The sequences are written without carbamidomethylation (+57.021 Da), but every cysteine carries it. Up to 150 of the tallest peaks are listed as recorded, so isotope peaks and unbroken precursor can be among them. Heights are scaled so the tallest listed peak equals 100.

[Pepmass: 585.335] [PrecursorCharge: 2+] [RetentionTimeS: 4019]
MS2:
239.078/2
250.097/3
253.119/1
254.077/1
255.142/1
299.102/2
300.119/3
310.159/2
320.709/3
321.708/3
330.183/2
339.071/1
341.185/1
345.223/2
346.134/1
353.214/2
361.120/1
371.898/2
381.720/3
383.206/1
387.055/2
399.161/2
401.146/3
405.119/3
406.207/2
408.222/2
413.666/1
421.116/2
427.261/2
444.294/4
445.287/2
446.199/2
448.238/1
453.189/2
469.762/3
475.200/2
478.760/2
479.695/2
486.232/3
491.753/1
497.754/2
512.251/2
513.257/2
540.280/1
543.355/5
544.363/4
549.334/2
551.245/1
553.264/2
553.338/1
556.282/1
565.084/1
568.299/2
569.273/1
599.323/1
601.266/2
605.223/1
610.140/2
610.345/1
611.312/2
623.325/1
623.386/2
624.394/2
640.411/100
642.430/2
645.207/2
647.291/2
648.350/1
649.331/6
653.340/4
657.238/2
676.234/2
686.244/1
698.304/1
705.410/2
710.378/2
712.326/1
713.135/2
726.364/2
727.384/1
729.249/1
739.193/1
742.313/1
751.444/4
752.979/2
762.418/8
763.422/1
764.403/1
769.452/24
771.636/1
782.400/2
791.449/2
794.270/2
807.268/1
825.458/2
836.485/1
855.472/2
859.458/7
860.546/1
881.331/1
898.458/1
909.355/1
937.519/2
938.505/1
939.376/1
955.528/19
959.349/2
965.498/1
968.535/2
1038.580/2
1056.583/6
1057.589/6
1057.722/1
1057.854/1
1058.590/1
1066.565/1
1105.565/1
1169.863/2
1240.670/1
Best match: ITWEPVVGIR
Confidence: very high, 99%
Modifications: none
Chemical formula: C55H88N14O14
Matched intensity: 53%
Cleavages seen: 7 of 9
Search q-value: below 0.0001
Observed mass: 1168.655 Da
Order taken from the database: G8-R10
Fragment annotation: y6^2+ 320.71 | y3 345.22 | int(PVVG) 353.21 | b3-18 383.21 | y4-17 427.26 | y4 444.29 | y8-17^2+ 469.76 | b4-18 512.25 | y5 543.36 | y6-17 623.39 | y6 640.41 | y7-18 751.44 | y7 769.45 | b7 825.46 | y8-18 937.52 | y8-17 938.51 | y8 955.53 | y9-18 1038.58 | y9 1056.58 | y9 iso1 1057.59 | y9 iso2 1058.59

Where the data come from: Protease: trypsin. The instrument was timsTOF Pro.